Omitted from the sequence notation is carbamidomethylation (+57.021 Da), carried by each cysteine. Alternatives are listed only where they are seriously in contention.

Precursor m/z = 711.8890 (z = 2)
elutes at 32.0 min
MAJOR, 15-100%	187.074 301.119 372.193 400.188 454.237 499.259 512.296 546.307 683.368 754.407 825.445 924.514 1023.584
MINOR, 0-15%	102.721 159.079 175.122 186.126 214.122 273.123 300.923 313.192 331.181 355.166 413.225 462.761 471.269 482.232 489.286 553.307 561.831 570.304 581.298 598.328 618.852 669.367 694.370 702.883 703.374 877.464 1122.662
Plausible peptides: {"GENVVVAAHGNSLR": "99%"}
Mods: none
Calculated monoisotopic mass: 1421.7375 Da
Mass error: +18.2 ppm
Cleavages seen: 10 of 13
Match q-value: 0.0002
Protein: 2,3-bisphosphoglycerate-dependent phosphoglycerate mutase (gpmA, A0A1D2LKI9)
Protein positions: 173-186
Organism: Brochothrix thermosphacta
Precursor neutral mass: 1421.763 Da
Peaks accounted for: a2 = 159.079, y1 = 175.122, internal NV-CO = 186.126, b2 = 187.074, internal NV = 214.122, a3 = 273.123, b3 = 301.119, internal NVV = 313.192, a4 = 372.193, b4 = 400.188, y8^2 = 413.225, y9^2 = 462.761, b5-NH3 = 482.232, y4 = 489.286, b5 = 499.259, y10^2 = 512.296, y5 = 546.307, y11^2 = 561.831, b6-NH3 = 581.298, b6 = 598.328, y12^2 = 618.852, b7 = 669.367, y6 = 683.368, precursor-H2O^2 = 702.883, precursor-NH3^2 = 703.374, y7 = 754.407, y8 = 825.445, b9 = 877.464, y9 = 924.514, y10 = 1023.584, y11 = 1122.662

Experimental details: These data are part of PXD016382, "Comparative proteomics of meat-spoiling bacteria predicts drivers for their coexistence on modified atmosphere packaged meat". Digest: trypsin. Mass spectrometer Q Exactive HF-X, fragmentation HCD.